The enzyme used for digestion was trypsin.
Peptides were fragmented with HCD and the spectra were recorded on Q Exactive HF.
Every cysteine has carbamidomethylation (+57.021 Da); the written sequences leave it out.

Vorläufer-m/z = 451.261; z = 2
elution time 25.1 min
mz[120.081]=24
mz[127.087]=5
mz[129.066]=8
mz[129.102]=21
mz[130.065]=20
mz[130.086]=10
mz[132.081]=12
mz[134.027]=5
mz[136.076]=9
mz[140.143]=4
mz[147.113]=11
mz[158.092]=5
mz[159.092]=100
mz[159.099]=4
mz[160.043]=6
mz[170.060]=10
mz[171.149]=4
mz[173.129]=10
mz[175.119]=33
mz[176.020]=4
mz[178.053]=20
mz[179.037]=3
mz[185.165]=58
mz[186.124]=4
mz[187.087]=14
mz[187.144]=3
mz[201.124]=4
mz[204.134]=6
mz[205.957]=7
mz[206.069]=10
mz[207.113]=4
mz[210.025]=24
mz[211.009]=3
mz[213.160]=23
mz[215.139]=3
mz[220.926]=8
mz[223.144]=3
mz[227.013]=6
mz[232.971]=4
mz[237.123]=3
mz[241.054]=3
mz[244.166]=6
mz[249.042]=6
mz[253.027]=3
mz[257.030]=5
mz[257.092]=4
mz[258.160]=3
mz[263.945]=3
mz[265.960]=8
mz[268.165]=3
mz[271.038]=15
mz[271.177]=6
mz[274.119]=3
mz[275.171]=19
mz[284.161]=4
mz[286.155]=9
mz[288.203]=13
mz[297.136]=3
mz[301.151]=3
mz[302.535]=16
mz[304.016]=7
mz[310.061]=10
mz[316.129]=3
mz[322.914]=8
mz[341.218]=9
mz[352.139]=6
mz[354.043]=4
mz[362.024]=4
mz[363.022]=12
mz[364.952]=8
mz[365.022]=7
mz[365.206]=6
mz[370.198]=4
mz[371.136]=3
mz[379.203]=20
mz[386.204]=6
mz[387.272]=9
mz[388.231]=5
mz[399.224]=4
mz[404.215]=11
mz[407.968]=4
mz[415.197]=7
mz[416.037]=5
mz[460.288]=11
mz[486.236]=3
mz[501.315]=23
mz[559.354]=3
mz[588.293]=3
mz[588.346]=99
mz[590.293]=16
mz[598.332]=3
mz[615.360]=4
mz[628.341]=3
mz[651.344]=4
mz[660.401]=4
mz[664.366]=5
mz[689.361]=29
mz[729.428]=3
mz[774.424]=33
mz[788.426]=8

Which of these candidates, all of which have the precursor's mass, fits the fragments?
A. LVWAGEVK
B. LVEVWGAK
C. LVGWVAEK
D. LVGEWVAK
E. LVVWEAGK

Chosen: E (LVVWEAGK). The matched b and y ions number 4 for A, 5 for B, 4 for C, 5 for D and 8 for E.

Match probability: 0.99
Assigned peaks: {"immonium W": 159.092, "a2+": 185.165, "y6+": 689.361, "b2+": 213.160, "y1-H2O+": 129.102, "y3+": 275.171, "y5+": 590.293, "y1+": 147.113, "y4+": 404.215, "y1-NH3+": 130.086, "y7+": 788.426, "internal VWE": 415.197, "y2+": 204.134, "y4-H2O+": 386.204, "y2-H2O+": 186.124, "internal VWEA": 486.236}
Likely co-fragmented peptide: GAWSNVLR (2+, m/z 451.75): b2+ 129.066, y1+ 175.119, y2+ 288.203, y3+ 387.272, y4+ 501.315, y5+ 588.346, y6+ 774.424